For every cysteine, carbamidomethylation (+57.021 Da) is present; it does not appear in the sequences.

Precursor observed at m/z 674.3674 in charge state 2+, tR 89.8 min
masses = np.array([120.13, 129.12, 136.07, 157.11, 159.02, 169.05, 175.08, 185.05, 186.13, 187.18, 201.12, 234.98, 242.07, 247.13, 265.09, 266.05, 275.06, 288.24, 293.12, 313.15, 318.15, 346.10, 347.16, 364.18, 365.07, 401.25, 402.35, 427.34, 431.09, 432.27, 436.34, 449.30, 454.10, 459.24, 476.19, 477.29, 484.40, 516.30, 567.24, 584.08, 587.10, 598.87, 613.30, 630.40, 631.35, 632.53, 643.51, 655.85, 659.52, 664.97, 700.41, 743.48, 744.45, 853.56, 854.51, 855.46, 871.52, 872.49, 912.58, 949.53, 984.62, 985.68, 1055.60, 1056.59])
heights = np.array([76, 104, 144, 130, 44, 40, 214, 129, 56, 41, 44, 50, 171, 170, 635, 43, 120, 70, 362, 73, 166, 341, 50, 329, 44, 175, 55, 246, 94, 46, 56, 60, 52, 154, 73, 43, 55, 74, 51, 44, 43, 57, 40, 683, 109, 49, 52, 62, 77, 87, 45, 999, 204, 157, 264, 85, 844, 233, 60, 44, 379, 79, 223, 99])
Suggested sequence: EYALQINDLLR - very high, 99%
Formula: C60H98N16O19; Calculated monoisotopic mass: 1346.7194 Da; Bonds covered: 9 of 10; Order taken from the database: E1-Y2
Peaks accounted for: 136.07 is Imm-Y, 157.11 is y1-H2O, 175.08 is y1, 265.09 is a2, 275.06 is b2-H2O, 288.24 is y2, 293.12 is b2, 346.10 is b3-H2O, 364.18 is b3, 365.07 is b3 13C, 401.25 is y3, 402.35 is y3 13C, 427.34 is y7-H2O++, 436.34 is y7++, 449.30 is a4, 459.24 is b4-H2O, 477.29 is b4, 516.30 is y4, 613.30 is y5-NH3, 630.40 is y5, 631.35 is y5 13C, 700.41 is b6-H2O, 743.48 is y6, 744.45 is y6 13C, 853.56 is y7-H2O, 854.51 is y7-NH3, 855.46 is y7-NH3 13C, 871.52 is y7, 872.49 is y7 13C, 984.62 is y8, 985.68 is y8 13C, 1055.60 is y9, 1056.59 is y9 13C

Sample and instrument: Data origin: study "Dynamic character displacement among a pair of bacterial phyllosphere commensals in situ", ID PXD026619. The study's record names Rhizobium sp. Leaf68 and Sphingomonas sp. Leaf257. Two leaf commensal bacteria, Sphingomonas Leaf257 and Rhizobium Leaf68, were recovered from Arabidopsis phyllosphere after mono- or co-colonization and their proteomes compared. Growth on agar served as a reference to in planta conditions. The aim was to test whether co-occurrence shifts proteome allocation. The digestion used trypsin. Precursors were fragmented using HCD; instrument: Orbitrap Fusion. MS2 resolution: low (0.5 m/z tolerance).